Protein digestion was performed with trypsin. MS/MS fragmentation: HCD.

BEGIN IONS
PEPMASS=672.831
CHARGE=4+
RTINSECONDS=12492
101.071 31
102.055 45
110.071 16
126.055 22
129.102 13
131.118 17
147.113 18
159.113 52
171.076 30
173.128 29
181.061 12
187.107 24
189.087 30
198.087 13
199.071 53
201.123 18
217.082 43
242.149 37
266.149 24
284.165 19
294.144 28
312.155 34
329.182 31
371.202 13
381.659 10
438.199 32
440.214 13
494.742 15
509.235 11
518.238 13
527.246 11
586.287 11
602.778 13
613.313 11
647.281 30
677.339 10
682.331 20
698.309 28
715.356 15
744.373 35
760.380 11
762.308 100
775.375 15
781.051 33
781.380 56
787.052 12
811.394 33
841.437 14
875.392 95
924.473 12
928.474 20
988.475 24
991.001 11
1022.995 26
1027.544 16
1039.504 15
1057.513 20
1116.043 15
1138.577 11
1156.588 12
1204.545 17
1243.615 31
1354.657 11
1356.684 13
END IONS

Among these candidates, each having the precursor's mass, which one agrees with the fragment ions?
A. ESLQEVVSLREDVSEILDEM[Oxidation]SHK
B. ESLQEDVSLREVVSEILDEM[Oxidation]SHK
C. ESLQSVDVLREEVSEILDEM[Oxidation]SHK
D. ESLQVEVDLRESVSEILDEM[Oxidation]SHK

Select C (ESLQSVDVLREEVSEILDEM[Oxidation]SHK). Ion matches (b and y): 16 for A, 16 for B, 19 for C and 16 for D.

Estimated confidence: 0.99
Matched peaks: y6 = 762.308; y7 = 875.392; b2-H2O = 199.071; int SV-CO = 159.113; a1 = 102.055; b2 = 217.082; int LQ = 242.149; y19+++ = 744.373; b3-H2O = 312.155; y7-CH4SO = 811.394; y7++ = 438.199; int SLQ = 329.182; imm. Q = 101.071; a2 = 189.087; y5 = 647.281; int SL-CO = 173.128; y6-CH4SO = 698.309; y17++ = 1022.995; int SV = 187.107; y8 = 988.475; y17+++ = 682.331; y1 = 147.113; int SL = 201.123; y10 = 1204.545; imm. H = 110.071; y8++ = 494.742; y18+++ = 715.356; y19++ = 1116.043; y4 = 518.238; y3 = 371.202; y1-H2O = 129.102; b4-H2O = 440.214; y10++ = 602.778; y8-CH4SO = 924.473; y20+++ = 787.052; b5-H2O = 527.246; y17-CH4SO++ = 991.001; y6++ = 381.659